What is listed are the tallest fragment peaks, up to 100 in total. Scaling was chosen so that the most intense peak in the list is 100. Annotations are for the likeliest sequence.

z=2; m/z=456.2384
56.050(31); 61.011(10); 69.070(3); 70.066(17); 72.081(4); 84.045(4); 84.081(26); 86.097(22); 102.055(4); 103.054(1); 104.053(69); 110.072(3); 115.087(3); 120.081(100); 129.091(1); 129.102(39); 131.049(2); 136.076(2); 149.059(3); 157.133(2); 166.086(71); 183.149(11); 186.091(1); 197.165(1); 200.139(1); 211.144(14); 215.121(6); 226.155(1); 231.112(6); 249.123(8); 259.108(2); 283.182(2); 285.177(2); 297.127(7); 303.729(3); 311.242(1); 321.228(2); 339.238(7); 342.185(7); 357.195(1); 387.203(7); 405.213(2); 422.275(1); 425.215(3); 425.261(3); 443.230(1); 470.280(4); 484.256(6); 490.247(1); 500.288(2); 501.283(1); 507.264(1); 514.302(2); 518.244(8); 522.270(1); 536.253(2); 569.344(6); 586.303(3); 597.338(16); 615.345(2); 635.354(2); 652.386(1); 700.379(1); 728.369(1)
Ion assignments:
y1: 166.09
y2: 297.13
y4: 507.26
y5: 635.35
b3: 405.21
b5: 615.35
b2-H2O: 259.11
b3-H2O: 387.20
b4-H2O: 484.26
b5-H2O: 597.34
a1: 102.06
a2: 249.12
internal-PI-CO: 183.15
internal-PI: 211.14
internal-KP: 226.16
internal-KPI: 339.24
internal-PIM: 342.19
internal-KPIM: 470.28
P immonium: 70.07
E-H2O immonium: 84.05
K-NH3 immonium: 84.08
L/I immonium: 86.10
M immonium: 104.05
F immonium: 120.08
Proposed peptide: EFKPIMF
Certainty: very likely
Modifications: none; Error: -0.0 ppm; Explained intensity: 71%; Termini: one end was not made by the enzyme; Order not fixed by the main ion series: E1-F2, P4-I5

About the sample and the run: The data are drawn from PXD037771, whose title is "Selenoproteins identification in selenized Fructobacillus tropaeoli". Derived from Fructobacillus tropaeoli. The sample: strain: CRL 2034; material: cell-free extract; medium: MRSf; time: 24 h growth; extract: size-exclusion chromatography selenium peak fraction, trypsin digest. Protease for the digest: trypsin. Mass spectrometer Q Exactive HF, fragmentation HCD.